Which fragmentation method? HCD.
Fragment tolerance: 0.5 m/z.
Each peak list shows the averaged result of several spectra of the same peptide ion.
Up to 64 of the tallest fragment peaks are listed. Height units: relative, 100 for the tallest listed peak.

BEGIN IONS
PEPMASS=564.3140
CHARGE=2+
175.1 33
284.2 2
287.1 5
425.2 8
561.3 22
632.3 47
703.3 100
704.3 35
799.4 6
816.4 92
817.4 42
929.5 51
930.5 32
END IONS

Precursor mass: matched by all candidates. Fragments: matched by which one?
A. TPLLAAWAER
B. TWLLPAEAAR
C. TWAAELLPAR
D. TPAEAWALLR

A
Per candidate, the matched b and y ions number 7 for A, 1 for B, 1 for C and 2 for D.

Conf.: 99%
Explained peaks: 175.1 y1, 284.2 a3, 287.1 y2-17, 425.2 b4, 561.3 y4, 632.3 y5, 703.3 y6, 704.3 y6+i, 799.4 y7-17, 816.4 y7, 817.4 y7+i, 929.5 y8, 930.5 y8+i